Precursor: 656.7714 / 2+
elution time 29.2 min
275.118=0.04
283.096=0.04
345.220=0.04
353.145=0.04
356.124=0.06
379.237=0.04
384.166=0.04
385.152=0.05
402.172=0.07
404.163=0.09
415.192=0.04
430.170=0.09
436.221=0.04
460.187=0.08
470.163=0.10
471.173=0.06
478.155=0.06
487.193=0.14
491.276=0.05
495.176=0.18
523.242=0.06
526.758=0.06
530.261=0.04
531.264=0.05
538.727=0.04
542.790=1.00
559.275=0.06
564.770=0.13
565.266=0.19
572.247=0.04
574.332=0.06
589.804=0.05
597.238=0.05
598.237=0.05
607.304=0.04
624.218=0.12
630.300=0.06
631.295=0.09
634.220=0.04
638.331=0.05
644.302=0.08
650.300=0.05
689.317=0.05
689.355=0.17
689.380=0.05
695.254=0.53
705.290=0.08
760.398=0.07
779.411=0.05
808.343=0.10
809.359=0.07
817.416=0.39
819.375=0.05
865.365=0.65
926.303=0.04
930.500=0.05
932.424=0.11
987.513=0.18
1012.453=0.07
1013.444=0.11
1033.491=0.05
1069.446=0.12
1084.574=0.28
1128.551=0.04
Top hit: ENGFGLAEC[Carbamidomethyl]C[Carbamidomethyl]R
Posterior probability: 99%
Molecular formula: C52H81N17O19S2 | Error: -4.1 ppm | Cleavages seen: 6 of 10 | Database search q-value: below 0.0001 | Protein: E3 ubiquitin-protein ligase HUWE1 (HUWE1, Q7Z6Z7) | Measured neutral mass: 1311.528 Da
Explained peaks:
y3 495.176
y4 624.218
y5 695.254
y6 808.343
y7 865.365
y9 1069.446
b7 689.317
y3-NH3 478.155
b4-H2O 430.170
b5-H2O 487.193

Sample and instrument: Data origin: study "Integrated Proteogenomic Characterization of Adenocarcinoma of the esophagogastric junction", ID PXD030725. Sampled organism(s): Homo sapiens. Cleavage enzyme: trypsin. What were the spectra measured on? autoflex.